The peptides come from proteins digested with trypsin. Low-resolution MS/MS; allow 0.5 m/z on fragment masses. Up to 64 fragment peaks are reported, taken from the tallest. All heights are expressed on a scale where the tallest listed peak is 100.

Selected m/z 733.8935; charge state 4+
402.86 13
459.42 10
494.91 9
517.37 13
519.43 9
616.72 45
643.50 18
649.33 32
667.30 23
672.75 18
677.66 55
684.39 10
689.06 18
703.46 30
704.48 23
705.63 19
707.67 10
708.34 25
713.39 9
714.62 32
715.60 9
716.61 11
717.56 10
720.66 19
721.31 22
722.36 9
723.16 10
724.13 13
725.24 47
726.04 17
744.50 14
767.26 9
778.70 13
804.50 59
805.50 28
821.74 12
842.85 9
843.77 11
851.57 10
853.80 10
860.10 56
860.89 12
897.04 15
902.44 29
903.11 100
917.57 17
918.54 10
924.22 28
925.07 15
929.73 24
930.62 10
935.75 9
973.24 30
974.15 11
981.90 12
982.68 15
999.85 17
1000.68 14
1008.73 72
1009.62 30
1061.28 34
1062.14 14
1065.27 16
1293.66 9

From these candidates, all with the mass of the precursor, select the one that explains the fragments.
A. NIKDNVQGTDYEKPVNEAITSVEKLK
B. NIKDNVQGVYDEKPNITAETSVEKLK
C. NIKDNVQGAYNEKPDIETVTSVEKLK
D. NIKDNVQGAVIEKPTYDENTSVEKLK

Answer A: NIKDNVQGTDYEKPVNEAITSVEKLK. b and y ion matches: 29 for A, 21 for B, 19 for C and 20 for D.

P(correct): 90%
Fragment matches:
517.37  y4+
703.46  y6+
804.50  y7+
402.86  y7++
917.57  y8+
459.42  y8++
494.91  y9++
714.62  y13++
778.70  y14++
981.90  y17++
1061.28  y19++
821.74  y22+++
860.10  y23+++
684.39  b6+
973.24  b17++
1008.73  b18++
1065.27  b19++
851.57  b15++ or b8-H2O+
805.50  y7+ iso1
918.54  y8+ iso1